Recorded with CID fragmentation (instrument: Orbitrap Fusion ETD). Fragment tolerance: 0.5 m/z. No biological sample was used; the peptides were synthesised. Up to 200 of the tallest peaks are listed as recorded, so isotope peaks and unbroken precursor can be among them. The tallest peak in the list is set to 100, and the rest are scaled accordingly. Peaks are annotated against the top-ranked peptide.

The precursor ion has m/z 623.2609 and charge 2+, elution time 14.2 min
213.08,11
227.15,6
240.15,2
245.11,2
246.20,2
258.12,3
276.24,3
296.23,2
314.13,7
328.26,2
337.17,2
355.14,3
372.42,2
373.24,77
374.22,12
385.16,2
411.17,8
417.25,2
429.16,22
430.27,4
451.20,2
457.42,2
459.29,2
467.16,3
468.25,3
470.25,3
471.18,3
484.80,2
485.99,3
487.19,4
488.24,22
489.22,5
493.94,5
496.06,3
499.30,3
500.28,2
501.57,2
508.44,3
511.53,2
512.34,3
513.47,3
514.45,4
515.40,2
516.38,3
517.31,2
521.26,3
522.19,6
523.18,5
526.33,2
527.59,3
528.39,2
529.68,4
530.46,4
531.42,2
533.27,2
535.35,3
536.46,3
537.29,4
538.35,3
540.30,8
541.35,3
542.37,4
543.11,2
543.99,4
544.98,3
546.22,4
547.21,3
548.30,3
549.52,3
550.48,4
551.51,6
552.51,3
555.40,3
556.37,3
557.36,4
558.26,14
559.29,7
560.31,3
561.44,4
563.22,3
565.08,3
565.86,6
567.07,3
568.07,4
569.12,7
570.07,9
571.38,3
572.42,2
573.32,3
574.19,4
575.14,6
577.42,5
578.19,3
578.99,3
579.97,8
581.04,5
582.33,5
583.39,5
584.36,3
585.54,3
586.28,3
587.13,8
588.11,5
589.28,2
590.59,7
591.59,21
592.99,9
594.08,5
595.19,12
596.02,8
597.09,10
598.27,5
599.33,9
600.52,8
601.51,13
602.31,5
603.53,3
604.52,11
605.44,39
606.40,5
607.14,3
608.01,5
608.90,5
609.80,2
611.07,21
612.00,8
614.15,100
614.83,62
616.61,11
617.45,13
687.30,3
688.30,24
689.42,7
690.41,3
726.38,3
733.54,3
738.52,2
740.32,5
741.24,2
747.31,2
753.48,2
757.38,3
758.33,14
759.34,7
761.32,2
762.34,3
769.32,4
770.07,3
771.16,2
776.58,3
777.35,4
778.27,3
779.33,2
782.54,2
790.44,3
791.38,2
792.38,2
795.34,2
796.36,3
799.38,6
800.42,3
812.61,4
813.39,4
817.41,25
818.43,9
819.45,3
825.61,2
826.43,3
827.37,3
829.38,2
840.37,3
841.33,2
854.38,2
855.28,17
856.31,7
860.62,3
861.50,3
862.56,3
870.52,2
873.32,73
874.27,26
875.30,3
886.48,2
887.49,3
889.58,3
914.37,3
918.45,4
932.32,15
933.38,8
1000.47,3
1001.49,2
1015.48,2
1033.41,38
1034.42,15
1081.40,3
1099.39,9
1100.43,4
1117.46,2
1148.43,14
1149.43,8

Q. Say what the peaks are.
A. 276.24: y2; 373.24: y3; 488.24: y4; 688.30: y6; 817.41: y7; 932.32: y8; 1033.41: y9; 1148.43: y10; 213.08: b2; 314.13: b3; 429.16: b4; 558.26: b5; 758.33: b7; 873.32: b8; 1099.39: b10; 599.33: y5-H2O; 799.38: y7-H2O; 411.17: b4-H2O; 540.30: b5-H2O; 740.32: b7-H2O; 855.28: b8-H2O; 1081.40: b10-H2O; 614.15: precursor-H2O++; 374.22: y3 M+1; 430.27: b4 M+1; 489.22: y4 M+1; 541.35: b5-H2O M+1; 559.29: b5 M+1; 689.42: y6 M+1; 741.24: b7-H2O M+1; 759.34: b7 M+1; 818.43: y7 M+1; 856.31: b8-H2O M+1; 874.27: b8 M+1; 933.38: y8 M+1; 1034.42: y9 M+1; 1100.43: b10 M+1; 1149.43: y10 M+1

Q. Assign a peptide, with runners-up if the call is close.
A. PDTDEAEDPEK, probability 0.99

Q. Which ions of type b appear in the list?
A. b2, b3, b4, b5, b7, b8 and b10.

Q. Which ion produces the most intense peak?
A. m/z 614.15: precursor-H2O++, the whole peptide after loss of water.